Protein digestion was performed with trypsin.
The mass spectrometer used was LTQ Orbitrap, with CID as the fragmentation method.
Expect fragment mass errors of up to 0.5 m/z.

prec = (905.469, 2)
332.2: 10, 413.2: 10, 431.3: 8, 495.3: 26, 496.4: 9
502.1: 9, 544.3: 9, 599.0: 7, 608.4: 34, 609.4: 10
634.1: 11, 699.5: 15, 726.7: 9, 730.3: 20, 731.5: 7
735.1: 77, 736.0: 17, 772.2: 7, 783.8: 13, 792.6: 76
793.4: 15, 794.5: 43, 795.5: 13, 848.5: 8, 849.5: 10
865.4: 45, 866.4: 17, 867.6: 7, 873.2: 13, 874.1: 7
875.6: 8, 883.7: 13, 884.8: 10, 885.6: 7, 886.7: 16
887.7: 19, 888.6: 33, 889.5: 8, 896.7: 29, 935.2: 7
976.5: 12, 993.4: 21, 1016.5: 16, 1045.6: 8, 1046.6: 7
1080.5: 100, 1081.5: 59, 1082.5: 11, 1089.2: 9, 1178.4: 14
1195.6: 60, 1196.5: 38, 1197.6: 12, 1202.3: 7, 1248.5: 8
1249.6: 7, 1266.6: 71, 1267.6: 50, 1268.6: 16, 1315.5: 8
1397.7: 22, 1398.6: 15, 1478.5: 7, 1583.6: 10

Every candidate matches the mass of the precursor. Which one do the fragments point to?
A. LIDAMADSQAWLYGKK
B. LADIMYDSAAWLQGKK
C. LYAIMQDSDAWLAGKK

A
b and y ions matched in the spectrum: 23 for A, 10 for B and 6 for C.

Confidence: 99%
Marked peaks: [(332.2, "y3"), (413.2, "b4"), (495.3, "y4"), (496.4, "y4 13C"), (544.3, "b5"), (608.4, "y5"), (609.4, "y5 13C"), (634.1, "y11²⁺"), (699.5, "y12²⁺"), (730.3, "b7"), (731.5, "b7 13C"), (735.1, "y13²⁺"), (792.6, "y14²⁺"), (794.5, "y6"), (795.5, "y6 13C"), (848.5, "y7-NH3"), (865.4, "y7"), (866.4, "y7 13C"), (896.7, "prec-H2O²⁺"), (976.5, "y8-NH3"), (993.4, "y8"), (1016.5, "b10"), (1080.5, "y9"), (1081.5, "y9 13C"), (1195.6, "y10"), (1196.5, "y10 13C"), (1266.6, "y11"), (1267.6, "y11 13C"), (1315.5, "b12"), (1397.7, "y12"), (1398.6, "y12 13C"), (1478.5, "b13"), (1583.6, "y14")]